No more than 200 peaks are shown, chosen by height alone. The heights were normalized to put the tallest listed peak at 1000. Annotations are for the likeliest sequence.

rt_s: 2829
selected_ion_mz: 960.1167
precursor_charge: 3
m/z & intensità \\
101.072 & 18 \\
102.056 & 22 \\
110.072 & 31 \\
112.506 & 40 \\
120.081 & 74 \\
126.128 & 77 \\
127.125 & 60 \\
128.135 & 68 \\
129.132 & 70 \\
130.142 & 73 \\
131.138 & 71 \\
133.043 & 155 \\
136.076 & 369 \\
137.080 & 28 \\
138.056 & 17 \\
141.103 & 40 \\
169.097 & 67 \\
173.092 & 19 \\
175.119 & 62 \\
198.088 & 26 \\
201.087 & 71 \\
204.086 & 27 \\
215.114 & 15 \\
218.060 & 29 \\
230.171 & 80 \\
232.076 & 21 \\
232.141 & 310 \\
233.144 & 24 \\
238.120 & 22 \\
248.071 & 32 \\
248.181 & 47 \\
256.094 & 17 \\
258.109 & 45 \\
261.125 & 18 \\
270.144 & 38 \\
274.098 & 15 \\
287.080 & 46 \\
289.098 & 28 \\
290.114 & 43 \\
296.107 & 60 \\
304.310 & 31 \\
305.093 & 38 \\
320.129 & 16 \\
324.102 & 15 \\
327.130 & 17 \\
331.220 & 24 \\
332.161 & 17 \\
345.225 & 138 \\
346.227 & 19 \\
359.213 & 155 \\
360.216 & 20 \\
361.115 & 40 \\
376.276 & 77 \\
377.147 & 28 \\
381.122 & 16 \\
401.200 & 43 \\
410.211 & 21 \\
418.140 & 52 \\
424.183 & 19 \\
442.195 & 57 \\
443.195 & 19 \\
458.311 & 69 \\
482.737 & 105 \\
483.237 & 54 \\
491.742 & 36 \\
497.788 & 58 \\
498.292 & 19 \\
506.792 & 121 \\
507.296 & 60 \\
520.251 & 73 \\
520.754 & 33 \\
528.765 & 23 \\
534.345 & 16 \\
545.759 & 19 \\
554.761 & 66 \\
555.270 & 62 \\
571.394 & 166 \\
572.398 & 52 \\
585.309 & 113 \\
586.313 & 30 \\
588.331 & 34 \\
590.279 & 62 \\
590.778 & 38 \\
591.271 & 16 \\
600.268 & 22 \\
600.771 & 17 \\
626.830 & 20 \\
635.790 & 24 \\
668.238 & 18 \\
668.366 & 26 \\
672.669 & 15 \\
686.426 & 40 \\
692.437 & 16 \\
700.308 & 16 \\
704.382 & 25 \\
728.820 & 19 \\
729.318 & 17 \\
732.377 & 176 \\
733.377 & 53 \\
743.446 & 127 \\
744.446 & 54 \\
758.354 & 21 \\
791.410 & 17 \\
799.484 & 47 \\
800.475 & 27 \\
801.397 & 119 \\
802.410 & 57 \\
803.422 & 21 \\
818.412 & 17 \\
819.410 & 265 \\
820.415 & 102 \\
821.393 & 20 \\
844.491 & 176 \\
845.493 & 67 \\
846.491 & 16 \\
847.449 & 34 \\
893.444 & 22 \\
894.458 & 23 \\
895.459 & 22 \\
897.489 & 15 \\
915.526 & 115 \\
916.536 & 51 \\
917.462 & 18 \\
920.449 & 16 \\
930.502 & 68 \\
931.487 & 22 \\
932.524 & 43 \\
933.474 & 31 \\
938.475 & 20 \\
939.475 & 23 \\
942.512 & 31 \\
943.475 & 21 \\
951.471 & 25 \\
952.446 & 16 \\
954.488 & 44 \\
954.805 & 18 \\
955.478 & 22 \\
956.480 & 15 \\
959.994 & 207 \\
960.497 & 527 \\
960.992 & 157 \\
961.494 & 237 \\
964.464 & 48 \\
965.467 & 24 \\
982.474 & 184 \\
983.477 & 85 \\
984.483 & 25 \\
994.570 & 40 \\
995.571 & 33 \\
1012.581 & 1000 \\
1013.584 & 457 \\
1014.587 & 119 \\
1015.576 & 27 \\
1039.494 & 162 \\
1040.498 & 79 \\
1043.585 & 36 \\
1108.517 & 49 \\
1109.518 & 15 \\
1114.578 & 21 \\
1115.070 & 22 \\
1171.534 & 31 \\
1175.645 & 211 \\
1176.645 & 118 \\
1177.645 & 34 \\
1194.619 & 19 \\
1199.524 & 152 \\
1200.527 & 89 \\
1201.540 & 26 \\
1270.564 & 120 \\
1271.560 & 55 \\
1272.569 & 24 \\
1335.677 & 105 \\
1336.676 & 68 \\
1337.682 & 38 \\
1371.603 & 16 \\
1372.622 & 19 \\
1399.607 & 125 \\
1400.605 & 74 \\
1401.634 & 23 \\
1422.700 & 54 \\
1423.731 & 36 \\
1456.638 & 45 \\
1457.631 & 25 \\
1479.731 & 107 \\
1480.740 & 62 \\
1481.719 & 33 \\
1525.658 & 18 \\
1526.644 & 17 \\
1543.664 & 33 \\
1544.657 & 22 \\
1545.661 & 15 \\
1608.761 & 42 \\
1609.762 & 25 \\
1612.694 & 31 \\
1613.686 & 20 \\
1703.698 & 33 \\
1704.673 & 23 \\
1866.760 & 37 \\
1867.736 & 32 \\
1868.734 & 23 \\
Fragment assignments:
y(1) +R 175.119
y(2) +G 232.141
y(3) +I 345.225
y(4) +L 458.311
y(5) +L 571.394
y(6) +D 686.426
y(7) +G 743.446
y(8) +T 844.491
y(9) +A 915.526
y(10) +P 1012.581
y(10)++ 506.792
y(11) +Y 1175.645
y(11)++ 588.331
y(12) +C[Carbamidomethyl] 1335.677
y(13) +S 1422.700
y(14) +G 1479.731
y(15) +E 1608.761
b(1) +[TMT6plex]-E 359.213
b(3) +PE 585.309
b(4) +F 732.377
b(5) +S 819.410
b(6) +Y 982.474
b(7) +G 1039.494
b(8) +C[Carbamidomethyl] 1199.524
b(9) +A 1270.564
b(10) +E 1399.607
b(11) +G 1456.638
b(12) +S 1543.664
b(13) +C[Carbamidomethyl] 1703.698
b(14) +Y 1866.760
y(2)-NH3 215.114
y(10)-H2O 994.570
y(10)-H2O++ 497.788
b(5)-H2O 801.397
b(6)-H2O 964.464
b(12)-H2O 1525.658
a(1) 331.220
a(4) 704.382
a(5) 791.410
a(8) 1171.534
a(10) 1371.603
int PA-CO 141.103
int PA 169.097
int AT 173.092
int AE 201.087
int GC[Carbamidomethyl] 218.060
int C[Carbamidomethyl]A 232.076
int SC[Carbamidomethyl] 248.071
int AEG 258.109
int YP 261.125
int PAT 270.144
int GSC[Carbamidomethyl]-H2O 287.080
int GC[Carbamidomethyl]A 289.098
int C[Carbamidomethyl]Y-CO 296.107
int GSC[Carbamidomethyl] 305.093
int C[Carbamidomethyl]Y 324.102
int YPA 332.161
int YGC[Carbamidomethyl] 381.122
int GC[Carbamidomethyl]AE 418.140
int PATGD 442.195
Imm-E 102.056
Imm-F 120.081
Imm-C(cam) 133.043
Imm-Y 136.076
tag ion 230.171
reporter ion 126.128
reporter ion 127.125
reporter ion 128.135
reporter ion 129.132
reporter ion 130.142
reporter ion 131.138
Imm-Y 13C 137.080
y(2) 13C 233.144
y(3) 13C 346.227
b(1) 13C 360.216
int PATGD 13C 443.195
y(10)-H2O++ 13C 498.292
y(10)++ 13C 507.296
y(5) 13C 572.398
b(3) 13C 586.313
b(4) 13C 733.377
y(7) 13C 744.446
b(5) 13C 820.415
y(8) 13C 845.493
y(8) 13C2 846.491
y(9) 13C 916.536
b(6)-H2O 13C 965.467
b(6) 13C 983.477
b(6) 13C2 984.483
y(10)-H2O 13C 995.571
y(10) 13C 1013.584
y(10) 13C2 1014.587
b(7) 13C 1040.498
y(11) 13C 1176.645
y(11) 13C2 1177.645
b(8) 13C 1200.527
b(8) 13C2 1201.540
b(9) 13C 1271.560
b(9) 13C2 1272.569
y(12) 13C 1336.676
y(12) 13C2 1337.682
b(10) 13C 1400.605
b(11) 13C 1457.631
y(14) 13C 1480.740
b(12) 13C 1544.657
b(12) 13C2 1545.661
y(15) 13C 1609.762
Candidate: [TMT6plex]-EPEFSYGC[Carbamidomethyl]AEGSC[Carbamidomethyl]YPATGDLLIGR
How sure: almost certain, 99%
Modified residues: a TMT 6/10/11-plex tag on the N-terminus, carbamidomethylation on C8 and carbamidomethylation on C13
Theoretical neutral mass: 2877.3152 Da
Error: +4.5 ppm
Share of listed intensity explained: 70%
Precursor neutral mass: 2877.328 Da
Order not fixed by the main ion series: P2-E3

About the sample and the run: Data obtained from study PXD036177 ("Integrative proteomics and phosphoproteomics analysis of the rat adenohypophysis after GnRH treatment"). Source organism: Rattus norvegicus. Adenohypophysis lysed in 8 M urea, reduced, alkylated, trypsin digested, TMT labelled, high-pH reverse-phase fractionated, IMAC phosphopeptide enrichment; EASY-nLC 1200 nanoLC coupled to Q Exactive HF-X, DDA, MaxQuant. Experimental condition: material: adenohypophysis; multiplexed conditions: negative control and GnRH (gonadorelin) treated. Proteolytic enzyme: trypsin. The peptide ions were fragmented by HCD.